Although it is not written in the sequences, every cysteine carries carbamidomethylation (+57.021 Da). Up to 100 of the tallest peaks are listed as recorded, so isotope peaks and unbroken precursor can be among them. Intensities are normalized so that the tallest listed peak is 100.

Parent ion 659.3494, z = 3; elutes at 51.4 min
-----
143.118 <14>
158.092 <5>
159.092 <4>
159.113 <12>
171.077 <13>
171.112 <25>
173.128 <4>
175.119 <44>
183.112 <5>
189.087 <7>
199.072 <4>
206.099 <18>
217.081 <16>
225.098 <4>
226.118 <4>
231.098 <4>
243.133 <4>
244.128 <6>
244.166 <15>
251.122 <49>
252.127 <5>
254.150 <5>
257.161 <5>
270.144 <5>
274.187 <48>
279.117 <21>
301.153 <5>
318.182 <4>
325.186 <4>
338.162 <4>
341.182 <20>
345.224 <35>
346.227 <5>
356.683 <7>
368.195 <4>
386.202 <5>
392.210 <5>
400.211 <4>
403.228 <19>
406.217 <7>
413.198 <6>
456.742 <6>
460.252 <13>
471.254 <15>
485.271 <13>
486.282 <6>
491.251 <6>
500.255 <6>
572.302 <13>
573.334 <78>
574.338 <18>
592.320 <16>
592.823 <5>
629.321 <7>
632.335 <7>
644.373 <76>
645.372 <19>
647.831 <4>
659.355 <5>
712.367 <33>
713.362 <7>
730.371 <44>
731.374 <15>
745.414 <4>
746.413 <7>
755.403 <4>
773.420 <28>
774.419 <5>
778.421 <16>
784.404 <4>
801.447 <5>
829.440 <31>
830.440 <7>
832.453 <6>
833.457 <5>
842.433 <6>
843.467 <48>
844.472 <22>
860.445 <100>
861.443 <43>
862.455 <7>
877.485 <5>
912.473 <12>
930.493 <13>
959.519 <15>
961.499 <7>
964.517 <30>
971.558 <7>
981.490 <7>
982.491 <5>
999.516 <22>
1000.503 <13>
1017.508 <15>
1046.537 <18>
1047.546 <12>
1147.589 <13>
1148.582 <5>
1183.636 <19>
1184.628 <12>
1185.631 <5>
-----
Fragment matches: -
Possible sequences: no reliable match
Measured neutral mass: 1975.026 Da

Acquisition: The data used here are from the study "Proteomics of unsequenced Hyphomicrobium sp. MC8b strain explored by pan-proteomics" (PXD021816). In terms of species, the sample is from Hyphomicrobium sp. MC8b. Experimental condition: strain: MC8b; material: cells; medium: mineral minimal medium; time: exponential phase; genome: PRJEB40967. The enzyme used for digestion was trypsin. The instrument used was Q Exactive HF.